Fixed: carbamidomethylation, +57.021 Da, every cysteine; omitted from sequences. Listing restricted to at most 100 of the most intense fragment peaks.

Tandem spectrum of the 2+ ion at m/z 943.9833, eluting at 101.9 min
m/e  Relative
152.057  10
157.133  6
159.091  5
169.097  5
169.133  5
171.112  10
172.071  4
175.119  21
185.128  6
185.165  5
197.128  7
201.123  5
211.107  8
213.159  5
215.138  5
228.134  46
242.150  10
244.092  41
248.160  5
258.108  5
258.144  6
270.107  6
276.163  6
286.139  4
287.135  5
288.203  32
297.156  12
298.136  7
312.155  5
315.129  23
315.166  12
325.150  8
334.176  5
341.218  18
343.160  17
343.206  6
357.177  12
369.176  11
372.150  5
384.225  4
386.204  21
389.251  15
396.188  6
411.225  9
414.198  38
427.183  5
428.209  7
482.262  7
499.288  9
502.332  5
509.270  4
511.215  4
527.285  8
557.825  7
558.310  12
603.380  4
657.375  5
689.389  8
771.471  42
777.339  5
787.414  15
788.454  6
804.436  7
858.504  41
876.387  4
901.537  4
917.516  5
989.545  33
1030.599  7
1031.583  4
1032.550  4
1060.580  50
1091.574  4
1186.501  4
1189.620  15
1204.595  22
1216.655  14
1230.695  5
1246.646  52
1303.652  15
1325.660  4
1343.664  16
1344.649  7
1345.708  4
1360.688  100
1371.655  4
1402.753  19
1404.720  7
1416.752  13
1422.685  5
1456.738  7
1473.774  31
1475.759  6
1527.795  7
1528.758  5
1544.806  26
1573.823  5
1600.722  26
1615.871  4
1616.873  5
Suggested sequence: GDAVAINGEAMSPATILTR, secure, 99%
Formula: C79H135N23O28S
Monoisotopic mass: 1885.9568 Da
Mass error: -2.5 ppm
Intensity explained: 61%
Bonds covered: 15 of 18
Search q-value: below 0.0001
From protein: Argininosuccinate synthase (argG, Q5LWG3)
Species: Ruegeria pomeroyi
Peaks accounted for: y1 (175.119), y2 (276.163), y3 (389.251), y4 (502.332), y5 (603.380), y7 (771.471), y8 (858.504), y9 (989.545), y10 (1060.580), y11 (1189.620), y12 (1246.646), y13 (1360.688), y14 (1473.774), y15 (1544.806), b3 (244.092), b4 (343.160), b5 (414.198), b6 (527.285), y13-NH3 (1343.664), y14-NH3 (1456.738), y15-NH3 (1527.795), b4-H2O (325.150), b5-H2O (396.188), b6-H2O (509.270), a4 (315.166), a5 (386.204), a6 (499.288), internal AI-CO (157.133), internal PA (169.097), internal AV (171.112), internal NG (172.071), internal AI (185.128), internal TI-H2O (197.128), internal TI (215.138), internal IN (228.134), internal AVA (242.150), internal GEA (258.108), internal DAV (286.139), internal DAVA (357.177), internal NGEA (372.150)

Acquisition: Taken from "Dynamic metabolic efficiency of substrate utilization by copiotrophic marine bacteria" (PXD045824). The study's record names Alteromonas macleodii and Ruegeria pomeroyi DSS-3. Digestion: trypsin. Instrument of acquisition: Orbitrap Fusion.